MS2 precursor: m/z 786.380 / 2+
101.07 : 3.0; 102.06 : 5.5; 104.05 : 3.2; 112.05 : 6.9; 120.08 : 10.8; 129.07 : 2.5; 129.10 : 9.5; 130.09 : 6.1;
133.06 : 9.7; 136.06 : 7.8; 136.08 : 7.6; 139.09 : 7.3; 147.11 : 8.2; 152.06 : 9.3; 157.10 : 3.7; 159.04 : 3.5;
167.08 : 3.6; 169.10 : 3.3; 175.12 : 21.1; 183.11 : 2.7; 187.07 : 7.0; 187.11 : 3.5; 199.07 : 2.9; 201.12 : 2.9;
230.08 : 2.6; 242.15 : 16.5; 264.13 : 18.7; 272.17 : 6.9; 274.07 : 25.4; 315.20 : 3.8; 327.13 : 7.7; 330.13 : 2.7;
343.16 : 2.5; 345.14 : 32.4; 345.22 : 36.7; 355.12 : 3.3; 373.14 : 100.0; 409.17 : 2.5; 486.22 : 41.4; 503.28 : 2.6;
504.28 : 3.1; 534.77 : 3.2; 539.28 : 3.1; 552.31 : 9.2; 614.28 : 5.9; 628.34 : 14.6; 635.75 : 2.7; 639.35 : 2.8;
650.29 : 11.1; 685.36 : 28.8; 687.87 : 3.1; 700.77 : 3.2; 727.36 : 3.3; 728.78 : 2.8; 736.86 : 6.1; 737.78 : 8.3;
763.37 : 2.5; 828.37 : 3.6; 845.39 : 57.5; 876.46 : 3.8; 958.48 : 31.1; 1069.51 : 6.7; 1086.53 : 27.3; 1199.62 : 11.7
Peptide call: [Carbamyl]-DDVIQIC[Carbamidomethyl]GPADGIR, probability 99%
PTMs: carbamylation on the N-terminus and carbamidomethylation on C7
Chemical formula: C64H106N20O24S
Share of listed intensity explained: 68%
Bond coverage: 10 of 13
Taxon: Homo sapiens
Identified fragments: 101.07: Q immonium | 159.04: b1 | 169.10: int PA | 175.12: y1 | 187.07: int AD | 242.15: int IQ | 274.07: b2 | 345.14: a3 | 345.22: y3 | 355.12: b3-H2O | 373.14: b3 | 486.22: b4 | 534.77: y10-H2O^2+ | 614.28: b5 | 628.34: y6 | 685.36: y7 | 727.36: b6 | 828.37: y8-NH3 | 845.39: y8 | 958.48: y9 | 1069.51: y10-NH3 | 1086.53: y10 | 1199.62: y11

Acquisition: Source organism: Homo sapiens. Metastatic castration resistant prostate cancer tissues obtained at rapid autopsy were profiled by phosphoproteomics and integrated with mutational and transcriptomic data to infer activated kinases and signaling networks per patient. Patient pathway profiles were compared with prostate cancer cell lines such as 22Rv1. Experimental condition: method: Q Exactive. Proteins were subjected to digestion with trypsin. Fragmentation type: HCD.